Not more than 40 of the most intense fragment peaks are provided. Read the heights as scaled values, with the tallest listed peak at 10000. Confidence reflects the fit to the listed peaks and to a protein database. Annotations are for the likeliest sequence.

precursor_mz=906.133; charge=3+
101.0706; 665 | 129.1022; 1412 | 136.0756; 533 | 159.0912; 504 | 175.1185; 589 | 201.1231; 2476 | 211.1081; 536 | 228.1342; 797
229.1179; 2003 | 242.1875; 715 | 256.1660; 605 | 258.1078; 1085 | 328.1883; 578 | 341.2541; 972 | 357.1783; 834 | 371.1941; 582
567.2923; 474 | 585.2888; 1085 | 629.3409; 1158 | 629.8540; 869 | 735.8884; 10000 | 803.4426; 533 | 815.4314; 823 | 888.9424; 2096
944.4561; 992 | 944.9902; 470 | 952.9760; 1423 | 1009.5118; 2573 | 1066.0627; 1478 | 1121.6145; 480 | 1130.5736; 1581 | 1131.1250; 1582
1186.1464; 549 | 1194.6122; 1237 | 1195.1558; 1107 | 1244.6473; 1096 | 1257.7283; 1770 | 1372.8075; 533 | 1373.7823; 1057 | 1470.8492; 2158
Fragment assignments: Q immonium 101.0706 | y1+ 175.1185 | a2+ 201.1231 | b2-H2O+ 211.1081 | b2+ 229.1179 | b3+ 328.1883 | internal VQE 357.1783 | internal QEI 371.1941 | b5+ 585.2888 | y11++ 629.3409 | y15++ 888.9424 | y16-NH3++ 944.4561 | y16++ 952.9760 | y17++ 1009.5118 | y18++ 1066.0627 | y19++ 1130.5736 | y20++ 1194.6122
Matches:
  EVVQEILQFQEDPQTKEEVASLR via the M+1 peak (probable)
Mods: none | Formula: C118H191N31O42 | Monoisotopic mass: 2714.3763 Da | Backbone bonds with an ion: 9 of 22

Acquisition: Species: Homo sapiens. Proteins were subjected to digestion with trypsin. Tandem mass spectra were obtained by HCD.